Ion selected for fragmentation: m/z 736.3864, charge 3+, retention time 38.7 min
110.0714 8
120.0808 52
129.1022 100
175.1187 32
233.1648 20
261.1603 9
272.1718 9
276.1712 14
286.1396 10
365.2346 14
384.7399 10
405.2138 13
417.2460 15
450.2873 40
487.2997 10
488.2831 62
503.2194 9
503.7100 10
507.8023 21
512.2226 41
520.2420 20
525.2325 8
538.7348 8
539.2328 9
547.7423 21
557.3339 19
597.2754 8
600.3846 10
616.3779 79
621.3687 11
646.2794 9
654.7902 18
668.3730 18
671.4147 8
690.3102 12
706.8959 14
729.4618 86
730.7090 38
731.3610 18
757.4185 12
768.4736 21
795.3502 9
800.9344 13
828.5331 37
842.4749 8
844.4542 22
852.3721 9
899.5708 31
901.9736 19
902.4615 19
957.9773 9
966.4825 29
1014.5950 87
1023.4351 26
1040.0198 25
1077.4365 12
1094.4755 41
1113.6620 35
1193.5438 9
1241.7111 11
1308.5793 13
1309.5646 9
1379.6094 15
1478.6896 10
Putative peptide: KFEDSSTGNGAVDAVIKAIER, probability 0.99
Modifications: none
Matched intensity: 80%
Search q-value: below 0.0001
Source protein: 2-isopropylmalate synthase (leuA, B2ULC1)
Taxon: Akkermansia muciniphila
Order not shown by the fragments: I19-E20
Labelled peaks:
- 175.1187: y1
- 417.2460: y3
- 488.2831: y4
- 616.3779: y5
- 729.4618: y6
- 365.2346: y6++
- 828.5331: y7
- 899.5708: y8
- 450.2873: y8++
- 1014.5950: y9
- 507.8023: y9++
- 1113.6620: y10
- 557.3339: y10++
- 1241.7111: y12
- 621.3687: y12++
- 706.8959: y14++
- 757.4185: y15++
- 800.9344: y16++
- 844.4542: y17++
- 901.9736: y18++
- 966.4825: y19++
- 1040.0198: y20++
- 276.1712: b2
- 405.2138: b3
- 520.2420: b4
- 795.3502: b7
- 852.3721: b8
- 1023.4351: b10
- 512.2226: b10++
- 1094.4755: b11
- 547.7423: b11++
- 1193.5438: b12
- 597.2754: b12++
- 1308.5793: b13
- 654.7902: b13++
- 1379.6094: b14
- 690.3102: b14++
- 1478.6896: b15
- 957.9773: y19-NH3++
- 503.2194: b4-NH3
- 503.7100: b10-NH3++
- 1077.4365: b11-NH3
- 538.7348: b11-H2O++
- 539.2328: b11-NH3++
- 646.2794: b13-NH3++
- 730.7090: p-NH3+++
- 286.1396: int AVD
- 120.0808: Imm-F

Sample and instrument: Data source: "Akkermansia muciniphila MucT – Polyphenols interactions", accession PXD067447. Material from Akkermansia muciniphila ATCC BAA-835 was analysed. The proteins had been digested by trypsin. The measurements used Orbitrap Exploris 480 as the mass spectrometer and HCD for fragmentation.